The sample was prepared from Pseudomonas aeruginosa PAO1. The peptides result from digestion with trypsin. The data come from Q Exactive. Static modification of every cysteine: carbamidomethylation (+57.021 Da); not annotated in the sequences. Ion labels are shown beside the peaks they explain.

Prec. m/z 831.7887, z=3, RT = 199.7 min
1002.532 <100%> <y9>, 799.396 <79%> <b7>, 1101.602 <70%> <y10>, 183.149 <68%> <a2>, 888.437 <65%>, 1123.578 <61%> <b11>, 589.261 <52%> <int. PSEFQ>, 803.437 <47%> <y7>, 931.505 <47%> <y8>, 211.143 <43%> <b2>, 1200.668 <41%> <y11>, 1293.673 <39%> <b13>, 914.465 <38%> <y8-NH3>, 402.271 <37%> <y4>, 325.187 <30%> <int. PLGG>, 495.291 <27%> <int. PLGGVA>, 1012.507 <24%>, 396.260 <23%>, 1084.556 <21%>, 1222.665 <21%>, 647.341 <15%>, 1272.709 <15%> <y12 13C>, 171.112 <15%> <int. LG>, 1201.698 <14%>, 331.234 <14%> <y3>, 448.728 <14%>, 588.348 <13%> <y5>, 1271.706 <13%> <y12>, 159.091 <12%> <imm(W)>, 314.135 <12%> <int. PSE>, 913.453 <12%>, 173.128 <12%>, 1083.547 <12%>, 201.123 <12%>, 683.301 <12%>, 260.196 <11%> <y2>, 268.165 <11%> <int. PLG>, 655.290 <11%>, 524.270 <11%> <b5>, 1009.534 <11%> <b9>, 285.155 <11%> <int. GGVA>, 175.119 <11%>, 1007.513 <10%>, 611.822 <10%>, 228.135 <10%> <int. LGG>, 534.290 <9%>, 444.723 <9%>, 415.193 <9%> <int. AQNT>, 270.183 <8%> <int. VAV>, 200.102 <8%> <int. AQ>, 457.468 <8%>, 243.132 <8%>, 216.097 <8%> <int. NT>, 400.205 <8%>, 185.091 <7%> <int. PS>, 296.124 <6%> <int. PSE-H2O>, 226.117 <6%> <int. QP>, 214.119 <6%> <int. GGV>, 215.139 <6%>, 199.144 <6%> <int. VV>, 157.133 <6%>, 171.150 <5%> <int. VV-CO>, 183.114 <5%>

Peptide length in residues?
A total of 24 residues.

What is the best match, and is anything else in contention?
PIPSEFQPLGGVAVVAQNTWAAIK
Posterior probability: 0.99

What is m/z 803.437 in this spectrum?
Ion y7 is the peak at m/z 803.437: the last 7 residues (NTWAAIK), charge 1+.